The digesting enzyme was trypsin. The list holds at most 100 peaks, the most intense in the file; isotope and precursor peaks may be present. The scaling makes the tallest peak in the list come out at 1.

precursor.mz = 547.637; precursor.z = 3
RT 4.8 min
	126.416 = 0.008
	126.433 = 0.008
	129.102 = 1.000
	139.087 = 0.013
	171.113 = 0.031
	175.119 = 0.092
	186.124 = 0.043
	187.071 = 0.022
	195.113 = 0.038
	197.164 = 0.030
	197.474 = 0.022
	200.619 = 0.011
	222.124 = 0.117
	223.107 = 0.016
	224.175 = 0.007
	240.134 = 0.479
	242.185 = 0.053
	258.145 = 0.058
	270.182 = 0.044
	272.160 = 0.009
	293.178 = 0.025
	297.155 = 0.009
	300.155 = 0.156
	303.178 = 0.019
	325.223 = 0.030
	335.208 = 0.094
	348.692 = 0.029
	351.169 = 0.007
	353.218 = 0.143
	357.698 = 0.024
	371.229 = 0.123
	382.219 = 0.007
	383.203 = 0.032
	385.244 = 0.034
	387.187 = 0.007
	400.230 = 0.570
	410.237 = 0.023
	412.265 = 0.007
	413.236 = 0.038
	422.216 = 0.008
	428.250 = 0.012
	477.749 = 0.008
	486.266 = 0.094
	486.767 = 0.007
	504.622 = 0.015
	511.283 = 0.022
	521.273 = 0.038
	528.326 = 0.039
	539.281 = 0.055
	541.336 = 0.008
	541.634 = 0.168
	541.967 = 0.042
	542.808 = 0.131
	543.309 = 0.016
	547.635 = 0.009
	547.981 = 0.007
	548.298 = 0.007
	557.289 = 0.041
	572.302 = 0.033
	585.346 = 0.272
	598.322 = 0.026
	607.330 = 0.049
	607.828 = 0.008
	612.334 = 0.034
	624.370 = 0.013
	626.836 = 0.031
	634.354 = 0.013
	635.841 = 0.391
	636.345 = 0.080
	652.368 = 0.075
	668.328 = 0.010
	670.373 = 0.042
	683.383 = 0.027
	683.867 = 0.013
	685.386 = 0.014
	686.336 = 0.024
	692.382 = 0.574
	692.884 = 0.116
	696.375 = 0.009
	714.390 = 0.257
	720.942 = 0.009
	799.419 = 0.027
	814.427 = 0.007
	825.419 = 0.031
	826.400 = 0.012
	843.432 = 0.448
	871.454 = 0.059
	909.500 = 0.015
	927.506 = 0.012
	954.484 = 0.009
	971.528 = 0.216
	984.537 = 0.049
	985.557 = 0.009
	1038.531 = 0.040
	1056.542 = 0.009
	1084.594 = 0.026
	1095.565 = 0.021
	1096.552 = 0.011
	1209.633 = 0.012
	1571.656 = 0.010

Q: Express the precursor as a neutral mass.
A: The m/z less the proton mass (1.00728), all multiplied by 3, is 1639.889 Da.

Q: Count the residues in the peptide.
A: Its length is 14 residues.

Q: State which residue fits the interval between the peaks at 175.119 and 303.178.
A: The separation is 128.059, consistent with glutamine (Q) at residue mass 128.059.

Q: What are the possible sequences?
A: EKLGEIKEEGKPQR
Conf.: 0.99

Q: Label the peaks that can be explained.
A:
692.382	y12++
400.230	y3
240.134	b2-H2O
843.432	y7
635.841	y11++
585.346	y5
714.390	y6
971.528	y8
541.634	precursor-H2O+++
300.155	internal LGE
353.218	b3-H2O
542.808	y9++
371.229	b3
692.884	y12++ isotope
486.266	y8++
175.119	y1
636.345	y11++ isotope
652.368	b6-H2O
258.145	b2
539.281	b5-H2O
242.185	internal KL
607.330	y10++
186.124	internal GK
541.967	precursor-H2O+++ isotope
670.373	b6
557.289	b5
528.326	y4
413.236	internal LGEI
612.334	b11-H2O++
383.203	y3-NH3
626.836	y11-H2O++
825.419	y7-H2O
171.113	internal LG
348.692	y6-H2O++
683.383	y12-H2O++
598.322	y10-H2O++
293.178	y5++
357.698	y6++
410.237	b4-H2O
187.071	internal GE
1095.565	b10-H2O
303.178	y2
543.309	y9++ isotope
909.500	b8-H2O
504.622	y13+++
683.867	y12-NH3++
826.400	y7-NH3
927.506	b8
428.250	b4
200.619	y3++
1096.552	b10-NH3
547.635	precursor+++
696.375	y6-H2O
422.216	y7++
477.749	y8-NH3++
607.828	y10++ isotope
387.187	internal KEE
382.219	y3-H2O
486.767	y8++ isotope